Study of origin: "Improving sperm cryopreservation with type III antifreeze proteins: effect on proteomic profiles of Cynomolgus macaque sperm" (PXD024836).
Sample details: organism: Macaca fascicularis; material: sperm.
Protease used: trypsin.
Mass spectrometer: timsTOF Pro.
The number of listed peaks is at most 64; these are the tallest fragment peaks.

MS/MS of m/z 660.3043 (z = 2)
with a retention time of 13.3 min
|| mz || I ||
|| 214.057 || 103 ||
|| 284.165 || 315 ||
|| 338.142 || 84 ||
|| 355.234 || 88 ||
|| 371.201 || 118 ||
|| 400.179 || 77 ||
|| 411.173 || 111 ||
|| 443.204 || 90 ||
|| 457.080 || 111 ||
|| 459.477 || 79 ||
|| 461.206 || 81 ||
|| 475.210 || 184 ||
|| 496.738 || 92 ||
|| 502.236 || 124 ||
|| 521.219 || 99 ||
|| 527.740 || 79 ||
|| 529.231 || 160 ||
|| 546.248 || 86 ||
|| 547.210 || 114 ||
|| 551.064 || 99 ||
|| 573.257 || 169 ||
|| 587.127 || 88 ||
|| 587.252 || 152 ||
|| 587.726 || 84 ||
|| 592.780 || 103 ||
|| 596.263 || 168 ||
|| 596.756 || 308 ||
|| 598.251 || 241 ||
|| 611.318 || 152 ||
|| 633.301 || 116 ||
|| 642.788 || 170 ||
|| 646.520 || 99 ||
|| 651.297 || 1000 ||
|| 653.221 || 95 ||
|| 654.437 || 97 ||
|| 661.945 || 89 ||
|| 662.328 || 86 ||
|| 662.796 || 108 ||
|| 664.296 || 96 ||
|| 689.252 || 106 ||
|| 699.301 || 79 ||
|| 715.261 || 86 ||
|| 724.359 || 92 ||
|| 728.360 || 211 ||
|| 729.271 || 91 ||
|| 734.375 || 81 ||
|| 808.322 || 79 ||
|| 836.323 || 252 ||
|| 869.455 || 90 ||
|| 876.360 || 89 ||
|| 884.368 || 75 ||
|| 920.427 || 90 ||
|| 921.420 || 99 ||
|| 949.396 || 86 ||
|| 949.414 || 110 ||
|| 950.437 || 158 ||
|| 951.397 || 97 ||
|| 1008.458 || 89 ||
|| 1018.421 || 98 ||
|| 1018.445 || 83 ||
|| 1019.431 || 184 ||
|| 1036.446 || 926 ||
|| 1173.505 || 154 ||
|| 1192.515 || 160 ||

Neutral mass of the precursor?
Result 1318.594 Da; calc: (m/z − 1.00728) × 2.

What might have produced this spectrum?
ERNEC[Carbamidomethyl]FLSHK
Probability correct: 95%

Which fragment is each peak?
284.165 y2 | 371.201 y3 | 475.210 b7(2+) | 529.231 b4 | 587.252 b9(2+) | 651.297 parent-H2O(2+) | 836.323 b6 | 920.427 y7 | 921.420 a7 | 949.414 b7 | 1018.445 b8-H2O | 1019.431 b8-NH3 | 1036.446 b8 | 1173.505 b9

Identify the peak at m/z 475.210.
m/z 475.210: b7(2+), the first 7 residues (ERNECFL), charge 2+.

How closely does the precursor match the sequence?
Theoretical m/z = 660.3117, thus error = -11.2 ppm.